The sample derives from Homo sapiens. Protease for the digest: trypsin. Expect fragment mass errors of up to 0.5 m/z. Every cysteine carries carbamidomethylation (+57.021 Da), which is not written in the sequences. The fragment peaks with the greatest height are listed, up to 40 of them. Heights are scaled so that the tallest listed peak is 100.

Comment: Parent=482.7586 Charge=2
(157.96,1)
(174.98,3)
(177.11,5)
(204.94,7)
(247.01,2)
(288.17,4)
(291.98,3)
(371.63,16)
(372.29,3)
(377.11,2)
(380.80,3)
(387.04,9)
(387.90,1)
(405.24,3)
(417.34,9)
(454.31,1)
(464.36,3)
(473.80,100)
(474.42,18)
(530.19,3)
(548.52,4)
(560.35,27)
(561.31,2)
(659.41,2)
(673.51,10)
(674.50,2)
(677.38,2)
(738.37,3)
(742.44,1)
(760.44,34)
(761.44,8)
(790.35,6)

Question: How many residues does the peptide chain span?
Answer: 8 residues long.

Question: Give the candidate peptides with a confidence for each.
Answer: GFSLE[Methyl]ELR
Estimated probability: 90%
Close rivals: -

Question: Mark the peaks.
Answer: y1 174.98; a2 177.11; b2 204.94; y2 288.17; b3 291.98; y6-18(2+) 371.63; y6(2+) 380.80; b4-18 387.04; b4-18 isotope 387.90; b4 405.24; y3 417.34; parent-18(2+) 473.80; b5-18 530.19; b5 548.52; y4 560.35; y4 isotope 561.31; y5 673.51; y5 isotope 674.50; b6 677.38; y6-18 742.44; y6 760.44; y6 isotope 761.44; b7 790.35

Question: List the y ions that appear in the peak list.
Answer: y1, y2, y3, y4, y5 and y6.

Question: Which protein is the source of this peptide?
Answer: Large ribosomal subunit protein eL13 (RPL13, P26373), residues 75 to 82.